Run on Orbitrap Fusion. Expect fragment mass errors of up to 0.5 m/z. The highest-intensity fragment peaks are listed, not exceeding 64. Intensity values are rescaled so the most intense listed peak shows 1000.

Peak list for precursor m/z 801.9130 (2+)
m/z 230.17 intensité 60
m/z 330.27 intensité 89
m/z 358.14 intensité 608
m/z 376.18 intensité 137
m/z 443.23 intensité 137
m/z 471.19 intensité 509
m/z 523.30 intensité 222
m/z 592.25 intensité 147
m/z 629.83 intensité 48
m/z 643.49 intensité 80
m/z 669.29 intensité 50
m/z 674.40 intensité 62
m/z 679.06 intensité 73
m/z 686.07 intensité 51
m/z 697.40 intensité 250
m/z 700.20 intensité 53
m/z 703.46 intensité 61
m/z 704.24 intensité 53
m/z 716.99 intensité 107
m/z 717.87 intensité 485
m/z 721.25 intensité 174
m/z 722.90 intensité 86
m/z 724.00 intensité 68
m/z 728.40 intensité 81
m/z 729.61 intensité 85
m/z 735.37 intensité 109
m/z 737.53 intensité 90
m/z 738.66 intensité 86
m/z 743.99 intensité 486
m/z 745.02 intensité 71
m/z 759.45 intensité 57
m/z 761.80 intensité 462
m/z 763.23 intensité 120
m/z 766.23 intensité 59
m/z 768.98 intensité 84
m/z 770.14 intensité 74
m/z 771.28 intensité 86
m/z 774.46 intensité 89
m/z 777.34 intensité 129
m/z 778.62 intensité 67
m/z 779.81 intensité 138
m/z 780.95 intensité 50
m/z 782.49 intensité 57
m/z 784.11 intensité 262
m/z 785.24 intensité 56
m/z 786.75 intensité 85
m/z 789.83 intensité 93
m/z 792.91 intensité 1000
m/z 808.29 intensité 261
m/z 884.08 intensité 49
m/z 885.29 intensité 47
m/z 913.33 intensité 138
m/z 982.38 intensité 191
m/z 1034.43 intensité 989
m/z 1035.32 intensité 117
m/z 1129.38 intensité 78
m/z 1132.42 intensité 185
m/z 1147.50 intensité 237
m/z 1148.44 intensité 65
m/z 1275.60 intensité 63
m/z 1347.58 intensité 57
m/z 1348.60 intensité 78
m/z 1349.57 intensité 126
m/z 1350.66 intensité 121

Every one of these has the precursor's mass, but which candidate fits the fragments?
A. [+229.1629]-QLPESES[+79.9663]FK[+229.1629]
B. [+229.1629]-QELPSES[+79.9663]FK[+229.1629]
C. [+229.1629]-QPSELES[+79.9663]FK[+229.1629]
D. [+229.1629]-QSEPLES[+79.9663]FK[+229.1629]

Answer: A
Counting the matched b and y ions gives 9 for A, 6 for B, 6 for C and 5 for D.

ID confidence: 98%
What each peak is: {"330.27": "a1", "358.14": "b1", "376.18": "y1", "443.23": "a2", "471.19": "b2", "523.30": "y2", "592.25": "y3-98", "669.29": "a4", "697.40": "b4", "721.25": "y4-98", "766.23": "b5-18", "792.91": "prec-18^2+", "808.29": "y5-98", "913.33": "b6", "982.38": "b7-98", "1034.43": "y7-98", "1129.38": "b8-98", "1132.42": "y7", "1147.50": "y8-98", "1148.44": "y8-98 13C"}